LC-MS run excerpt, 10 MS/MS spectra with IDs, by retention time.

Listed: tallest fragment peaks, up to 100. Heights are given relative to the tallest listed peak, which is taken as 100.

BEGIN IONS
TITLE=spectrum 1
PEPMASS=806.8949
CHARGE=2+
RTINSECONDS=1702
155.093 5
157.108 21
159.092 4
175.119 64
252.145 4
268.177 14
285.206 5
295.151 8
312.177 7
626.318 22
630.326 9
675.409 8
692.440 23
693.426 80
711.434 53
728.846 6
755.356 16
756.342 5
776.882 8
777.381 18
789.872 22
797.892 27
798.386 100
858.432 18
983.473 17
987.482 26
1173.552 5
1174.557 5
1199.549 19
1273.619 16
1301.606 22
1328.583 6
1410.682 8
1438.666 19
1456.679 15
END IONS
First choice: RKESEVEEWQHR
Confidence: very strong
Not ruled out: none found
Monoisotopic mass: 1611.7754 Da; Error: -0.1 ppm; Backbone bonds with an ion: 9 of 11
Peak identities:
y1-H2O 157.108
immonium W 159.092
y1 175.119
b2-NH3 268.177
b2 285.206
y2-NH3 295.151
y2 312.177
y4 626.318
b5 630.326
y11²⁺ 728.846
y5 755.356
precursor-H2O²⁺ 797.892
precursor-NH3²⁺ 798.386
b7 858.432
y7 983.473
b8 987.482
b9 1173.552
b9 M+1 1174.557
y9 1199.549
a10 1273.619
b10 1301.606
y10 1328.583
a11 1410.682
b11 1438.666
y11 1456.679

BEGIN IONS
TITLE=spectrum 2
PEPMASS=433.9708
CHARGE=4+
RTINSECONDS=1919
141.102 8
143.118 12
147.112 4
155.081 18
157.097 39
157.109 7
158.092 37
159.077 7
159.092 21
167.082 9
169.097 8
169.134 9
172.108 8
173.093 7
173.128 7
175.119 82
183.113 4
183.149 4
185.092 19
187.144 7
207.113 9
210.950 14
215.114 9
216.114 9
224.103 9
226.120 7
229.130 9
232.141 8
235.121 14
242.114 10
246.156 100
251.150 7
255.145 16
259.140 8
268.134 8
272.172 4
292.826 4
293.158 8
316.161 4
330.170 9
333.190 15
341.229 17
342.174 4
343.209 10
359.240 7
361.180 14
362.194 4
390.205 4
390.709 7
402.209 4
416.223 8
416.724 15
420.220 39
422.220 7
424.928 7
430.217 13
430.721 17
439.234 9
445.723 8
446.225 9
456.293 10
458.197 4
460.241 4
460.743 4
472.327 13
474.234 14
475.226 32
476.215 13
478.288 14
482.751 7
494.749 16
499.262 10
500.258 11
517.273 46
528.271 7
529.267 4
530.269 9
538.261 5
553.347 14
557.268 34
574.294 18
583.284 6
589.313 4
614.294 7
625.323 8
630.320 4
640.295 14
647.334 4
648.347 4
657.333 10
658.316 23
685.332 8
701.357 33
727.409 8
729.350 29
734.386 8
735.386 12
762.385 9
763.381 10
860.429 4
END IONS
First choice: SPGWQRPHQAAPSTGR
Confidence: very strong
Not ruled out: none found
Monoisotopic mass: 1731.8553 Da; Error: -0.7 ppm; Backbone bonds with an ion: 9 of 15
Peak identities:
a2 157.097
y1-H2O 157.109
y1-NH3 158.092
immonium W 159.092
b2-H2O 167.082
y1 175.119
b2 185.092
y2-NH3 215.114
b3-H2O 224.103
y2 232.141
b3 242.114
y5²⁺ 259.140
b8³⁺ 316.161
y3 333.190
y4-H2O 402.209
y4 420.220
y5-H2O 499.262
y5 517.273
GWQR internal 528.271
y11²⁺ 589.313
PGWQR internal 625.323
b12²⁺ 657.333

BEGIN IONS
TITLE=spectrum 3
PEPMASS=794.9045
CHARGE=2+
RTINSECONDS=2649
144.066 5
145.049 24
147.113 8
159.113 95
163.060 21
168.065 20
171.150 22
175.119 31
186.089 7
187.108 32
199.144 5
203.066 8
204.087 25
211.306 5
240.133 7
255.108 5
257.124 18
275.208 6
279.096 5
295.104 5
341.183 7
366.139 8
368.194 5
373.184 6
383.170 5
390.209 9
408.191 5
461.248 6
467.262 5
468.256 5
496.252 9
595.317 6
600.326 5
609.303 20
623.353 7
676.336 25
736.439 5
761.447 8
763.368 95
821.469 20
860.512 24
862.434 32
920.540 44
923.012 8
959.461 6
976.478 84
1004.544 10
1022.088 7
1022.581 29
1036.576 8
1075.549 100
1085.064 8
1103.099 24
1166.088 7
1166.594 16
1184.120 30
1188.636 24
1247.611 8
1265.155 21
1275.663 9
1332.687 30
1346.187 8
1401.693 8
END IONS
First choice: GAQGSIVNVSSQASQR
Confidence: very strong
Not ruled out: none found
Monoisotopic mass: 1587.7965 Da; Error: -1.3 ppm; Backbone bonds with an ion: 11 of 15
Peak identities:
VS-CO internal 159.113
y1 175.119
QG internal 186.089
VS internal 187.108
b3 257.124
y3-NH3 373.184
b5-H2O 383.170
y3 390.209
y4 461.248
b6-H2O 496.252
b7-H2O 595.317
y6 676.336
y7 763.368
y8 862.434
y9-NH3 959.461
y9 976.478
y10 1075.549
y11 1188.636
y12 1275.663
y13 1332.687

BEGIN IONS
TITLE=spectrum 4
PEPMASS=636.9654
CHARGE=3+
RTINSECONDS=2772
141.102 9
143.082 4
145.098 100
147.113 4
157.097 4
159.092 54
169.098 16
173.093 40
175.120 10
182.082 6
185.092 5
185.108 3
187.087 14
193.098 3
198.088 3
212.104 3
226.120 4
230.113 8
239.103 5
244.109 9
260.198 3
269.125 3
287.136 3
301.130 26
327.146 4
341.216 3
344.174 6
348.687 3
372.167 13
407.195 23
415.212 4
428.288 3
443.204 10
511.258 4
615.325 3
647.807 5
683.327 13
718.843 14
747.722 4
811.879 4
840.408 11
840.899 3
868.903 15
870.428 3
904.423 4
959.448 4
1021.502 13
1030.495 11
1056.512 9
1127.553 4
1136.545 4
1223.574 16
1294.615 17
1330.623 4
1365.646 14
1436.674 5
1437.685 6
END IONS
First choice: TAGGWAAASDSRKGGEPAGY
Confidence: very strong
Not ruled out: none found
Monoisotopic mass: 1907.8762 Da; Error: -1.0 ppm; Backbone bonds with an ion: 13 of 19
Peak identities:
PA-CO internal 141.102
AA internal 143.082
a2 145.098
immonium W 159.092
PA internal 169.098
b2 173.093
y1 182.082
b3-H2O 212.104
PAG internal 226.120
b3 230.113
y2 239.103
GW internal 244.109
b4-H2O 269.125
b4 287.136
GGW internal 301.130
AGGW internal 372.167
y4 407.195
y10²⁺ 511.258
y13²⁺ 647.807
y14²⁺ 683.327
y15²⁺ 718.843
y16²⁺ 811.879
y18²⁺ 868.903
y19²⁺ 904.423
y10 1021.502
y11 1136.545
y12 1223.574
y13 1294.615
y14 1365.646
y15 1436.674
y15 M+1 1437.685

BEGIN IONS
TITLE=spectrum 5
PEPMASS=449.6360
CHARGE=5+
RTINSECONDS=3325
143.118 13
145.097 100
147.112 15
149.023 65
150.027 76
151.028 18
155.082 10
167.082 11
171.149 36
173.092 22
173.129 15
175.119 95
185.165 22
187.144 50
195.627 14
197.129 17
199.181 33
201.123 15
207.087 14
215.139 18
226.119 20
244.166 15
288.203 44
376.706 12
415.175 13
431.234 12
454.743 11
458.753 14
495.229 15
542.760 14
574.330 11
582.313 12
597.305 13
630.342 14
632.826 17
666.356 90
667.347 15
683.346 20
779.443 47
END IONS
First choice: TANKDHLVTAYNHLFESKR
Confidence: very strong
Not ruled out: none found
Monoisotopic mass: 2243.1447 Da; Error: -0.5 ppm; Backbone bonds with an ion: 9 of 18
Peak identities:
a2 145.097
b2-H2O 155.082
b2 173.092
VT-CO internal 173.129
y1 175.119
y3²⁺ 195.627
VT internal 201.123
YNH internal 415.175
b8-H2O²⁺ 431.234
y7²⁺ 458.753
NKDH internal 495.229
y9²⁺ 597.305
y10²⁺ 632.826
y5 666.356
y11²⁺ 683.346
y6 779.443

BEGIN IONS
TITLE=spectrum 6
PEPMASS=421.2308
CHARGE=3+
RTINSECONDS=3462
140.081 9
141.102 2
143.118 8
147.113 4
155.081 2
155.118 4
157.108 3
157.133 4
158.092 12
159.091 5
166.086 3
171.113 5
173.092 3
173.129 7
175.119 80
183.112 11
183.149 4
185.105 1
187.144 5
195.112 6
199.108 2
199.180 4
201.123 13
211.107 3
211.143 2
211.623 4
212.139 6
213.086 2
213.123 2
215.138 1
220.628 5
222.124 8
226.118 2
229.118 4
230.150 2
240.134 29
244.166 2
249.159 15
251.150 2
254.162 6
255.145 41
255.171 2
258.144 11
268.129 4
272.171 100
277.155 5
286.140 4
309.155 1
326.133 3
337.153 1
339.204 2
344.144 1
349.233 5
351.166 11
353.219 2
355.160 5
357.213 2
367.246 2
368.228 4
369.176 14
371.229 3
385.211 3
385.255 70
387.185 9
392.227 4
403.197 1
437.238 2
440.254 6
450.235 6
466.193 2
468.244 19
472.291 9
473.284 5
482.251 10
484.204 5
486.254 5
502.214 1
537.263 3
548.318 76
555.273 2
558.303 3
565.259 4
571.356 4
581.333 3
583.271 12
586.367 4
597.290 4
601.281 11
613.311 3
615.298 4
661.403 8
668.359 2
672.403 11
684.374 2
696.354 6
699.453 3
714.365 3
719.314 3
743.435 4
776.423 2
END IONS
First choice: EKEVDLYLPR
Confidence: very strong
Not ruled out: none found
Monoisotopic mass: 1260.6714 Da; Error: -0.7 ppm; Backbone bonds with an ion: 8 of 9
Peak identities:
y1-H2O 157.108
y1-NH3 158.092
y1 175.119
LP-CO internal 183.149
EV-CO internal 201.123
EV-H2O internal 211.107
LP internal 211.143
EV internal 229.118
a2 230.150
b2-H2O 240.134
LY-CO internal 249.159
y2-H2O 254.162
y2-NH3 255.145
b2 258.144
y2 272.171
LY internal 277.155
EVD-H2O internal 326.133
KEV-H2O internal 339.204
EVD internal 344.144
KEV internal 357.213
y3-H2O 367.246
y3-NH3 368.228
b3-H2O 369.176
y3 385.255
b3 387.185
b4-H2O 468.244
b4 486.254
y4 548.318
y9-NH3²⁺ 558.303
b5-H2O 583.271
b5 601.281
y5 661.403
b6-H2O 696.354
b6 714.365
y6 776.423

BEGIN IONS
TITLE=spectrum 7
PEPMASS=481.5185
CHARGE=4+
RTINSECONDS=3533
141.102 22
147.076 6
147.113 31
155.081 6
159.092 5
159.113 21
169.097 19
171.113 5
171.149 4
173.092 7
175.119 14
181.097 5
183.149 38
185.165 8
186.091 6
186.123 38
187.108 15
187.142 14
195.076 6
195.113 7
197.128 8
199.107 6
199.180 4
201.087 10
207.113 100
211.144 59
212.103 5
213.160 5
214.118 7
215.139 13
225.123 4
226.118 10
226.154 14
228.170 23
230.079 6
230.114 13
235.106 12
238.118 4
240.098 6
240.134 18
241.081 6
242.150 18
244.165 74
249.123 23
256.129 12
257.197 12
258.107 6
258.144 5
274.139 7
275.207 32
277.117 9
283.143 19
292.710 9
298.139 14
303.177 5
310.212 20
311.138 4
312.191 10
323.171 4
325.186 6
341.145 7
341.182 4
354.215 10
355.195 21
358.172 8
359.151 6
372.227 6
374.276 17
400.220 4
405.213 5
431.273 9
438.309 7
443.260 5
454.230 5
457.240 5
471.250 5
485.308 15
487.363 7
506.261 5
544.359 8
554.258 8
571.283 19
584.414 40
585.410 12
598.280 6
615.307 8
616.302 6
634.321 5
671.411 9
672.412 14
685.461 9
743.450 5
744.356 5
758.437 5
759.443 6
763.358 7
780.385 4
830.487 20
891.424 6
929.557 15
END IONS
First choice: AYFEKTQEQLTPLVKK
Confidence: strong
Not ruled out: none found
Monoisotopic mass: 1922.0513 Da; Error: -3.3 ppm; Backbone bonds with an ion: 7 of 15
Peak identities:
y1 147.113
a2 207.113
b2 235.106
y2-H2O 257.197
y2 275.207
y5²⁺ 292.710
PLV internal 310.212
LTP internal 312.191
y3 374.276
FEK internal 405.213
PLVK internal 438.309
y4 487.363
FEKT internal 506.261
b9-H2O²⁺ 554.258
y5 584.414
y6 685.461
Further peaks fit a co-eluting peptide: NVKDNLSSVLQPK, 3+, precursor 481.27. Ions: b2 214.118, y2 244.165, y3 372.227, b4 457.240, y4 485.308, b5 571.283, y6 671.411, y7 758.437

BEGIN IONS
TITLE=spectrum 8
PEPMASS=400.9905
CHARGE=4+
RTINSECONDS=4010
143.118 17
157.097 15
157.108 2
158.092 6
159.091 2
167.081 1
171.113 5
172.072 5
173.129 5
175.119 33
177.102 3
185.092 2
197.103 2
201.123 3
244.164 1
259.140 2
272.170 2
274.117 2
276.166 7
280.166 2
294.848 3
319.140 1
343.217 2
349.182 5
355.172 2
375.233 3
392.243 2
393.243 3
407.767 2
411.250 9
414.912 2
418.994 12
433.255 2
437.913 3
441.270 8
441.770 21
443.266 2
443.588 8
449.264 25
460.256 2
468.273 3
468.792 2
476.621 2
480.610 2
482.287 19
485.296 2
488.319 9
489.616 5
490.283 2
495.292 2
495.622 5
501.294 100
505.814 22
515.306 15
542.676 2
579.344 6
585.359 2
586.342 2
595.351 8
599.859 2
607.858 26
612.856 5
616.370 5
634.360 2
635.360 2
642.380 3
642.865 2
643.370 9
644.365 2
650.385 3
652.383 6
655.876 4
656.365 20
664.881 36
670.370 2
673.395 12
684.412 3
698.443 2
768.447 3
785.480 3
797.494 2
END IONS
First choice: VGVNGFGRIGRLVTR
Confidence: very strong
Not ruled out: none found
Monoisotopic mass: 1599.9321 Da; Error: +0.5 ppm; Backbone bonds with an ion: 11 of 14
Peak identities:
IG-CO internal 143.118
b2 157.097
y1-H2O 157.108
y1-NH3 158.092
IG internal 171.113
NG internal 172.072
VT-CO internal 173.129
y1 175.119
VT internal 201.123
y2-NH3 259.140
y2 276.166
NGF internal 319.140
y9³⁺ 343.217
y3 375.233
y10³⁺ 392.243
y7²⁺ 407.767
y11³⁺ 411.250
y12³⁺ 449.264
y13³⁺ 482.287
y4 488.319
y14³⁺ 501.294
y9-NH3²⁺ 505.814
y10-NH3²⁺ 579.344
y11-NH3²⁺ 607.858
y11²⁺ 616.370
y12-NH3²⁺ 664.881
y12²⁺ 673.395
y6-NH3 684.412
y7-NH3 797.494

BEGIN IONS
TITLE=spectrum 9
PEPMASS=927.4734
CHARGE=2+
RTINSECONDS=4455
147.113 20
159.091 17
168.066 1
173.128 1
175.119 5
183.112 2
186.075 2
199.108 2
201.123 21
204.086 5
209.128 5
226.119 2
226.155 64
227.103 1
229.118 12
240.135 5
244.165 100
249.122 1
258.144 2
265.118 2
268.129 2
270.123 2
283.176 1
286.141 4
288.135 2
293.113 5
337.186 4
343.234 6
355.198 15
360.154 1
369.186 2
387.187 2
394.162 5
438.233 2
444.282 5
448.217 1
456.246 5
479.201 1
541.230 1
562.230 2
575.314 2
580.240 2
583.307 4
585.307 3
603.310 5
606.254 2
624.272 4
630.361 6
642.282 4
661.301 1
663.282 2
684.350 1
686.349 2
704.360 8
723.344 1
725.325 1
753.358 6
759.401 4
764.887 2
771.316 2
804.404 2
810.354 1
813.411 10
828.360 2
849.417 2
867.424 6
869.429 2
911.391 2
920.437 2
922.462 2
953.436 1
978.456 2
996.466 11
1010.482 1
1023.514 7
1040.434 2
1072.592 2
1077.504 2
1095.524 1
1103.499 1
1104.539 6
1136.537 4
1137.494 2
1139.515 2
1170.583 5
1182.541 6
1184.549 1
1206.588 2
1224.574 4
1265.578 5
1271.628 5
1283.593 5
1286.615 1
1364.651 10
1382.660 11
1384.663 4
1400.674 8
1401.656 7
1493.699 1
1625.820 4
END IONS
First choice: VEPKETFTYEWTVPK
Confidence: very strong
Not ruled out: none found
Monoisotopic mass: 1852.9247 Da; Error: +4.1 ppm; Backbone bonds with an ion: 13 of 14
Peak identities:
y1 147.113
immonium W 159.091
EP-CO internal 199.108
a2 201.123
y2-H2O 226.155
EP internal 227.103
b2 229.118
KE-H2O internal 240.135
y2 244.165
TF internal 249.122
KE internal 258.144
TY internal 265.118
WT-H2O internal 270.123
WT internal 288.135
YE internal 293.113
EPK-H2O internal 337.186
y3 343.234
EPK internal 355.198
TYE internal 394.162
y4 444.282
PKET internal 456.246
FTYE internal 541.230
TYEW internal 580.240
b5 583.307
PKETF internal 603.310
y5 630.361
b6 684.350
PKETFT internal 704.360
y6 759.401
y12²⁺ 764.887
y13-H2O²⁺ 804.404
y13²⁺ 813.411
y14-NH3²⁺ 869.429
y7 922.462
y8 1023.514
b9 1095.524
y9 1170.583
b10 1224.574
y10 1271.628
y11-H2O 1382.660
y11 1400.674
b12-H2O 1493.699
y13 1625.820

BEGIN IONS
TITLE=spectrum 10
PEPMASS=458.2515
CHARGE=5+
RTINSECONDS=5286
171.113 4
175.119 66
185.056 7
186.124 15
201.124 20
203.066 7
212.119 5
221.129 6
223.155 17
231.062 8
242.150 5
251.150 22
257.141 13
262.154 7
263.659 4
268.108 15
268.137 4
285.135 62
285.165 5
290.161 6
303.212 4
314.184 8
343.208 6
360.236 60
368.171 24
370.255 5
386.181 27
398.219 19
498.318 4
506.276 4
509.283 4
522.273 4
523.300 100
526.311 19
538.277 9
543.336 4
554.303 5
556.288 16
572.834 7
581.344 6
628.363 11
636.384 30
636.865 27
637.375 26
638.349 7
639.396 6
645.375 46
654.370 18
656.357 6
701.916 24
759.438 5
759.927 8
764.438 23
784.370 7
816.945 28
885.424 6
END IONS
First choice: TFHLGVDDIQRIQQLYGKR
Confidence: very strong
Not ruled out: none found
Monoisotopic mass: 2286.2233 Da; Error: -1.0 ppm; Backbone bonds with an ion: 13 of 18
Peak identities:
LG internal 171.113
y1 175.119
GK internal 186.124
DD-CO internal 203.066
a2 221.129
HL-CO internal 223.155
DD internal 231.062
IQ internal 242.150
HL internal 251.150
FH-CO internal 257.141
y4²⁺ 262.154
FH internal 285.135
QR internal 285.165
y2 303.212
y3-NH3 343.208
y3 360.236
b3-H2O 368.171
b3 386.181
FHL internal 398.219
y4-NH3 506.276
y4 523.300
QRIQ internal 526.311
b5-H2O 538.277
b5 556.288
y9-NH3²⁺ 572.834
y9²⁺ 581.344
y5 636.384
y10-NH3²⁺ 636.865
y10²⁺ 645.375
y11²⁺ 701.916
y12²⁺ 759.438
y6 764.438
y13²⁺ 816.945
b8 885.424

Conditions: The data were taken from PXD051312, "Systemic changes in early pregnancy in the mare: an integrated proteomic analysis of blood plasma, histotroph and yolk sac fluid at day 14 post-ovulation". Taxon: Equus caballus. Peptides were generated by digestion with trypsin. Ions fragmented via HCD.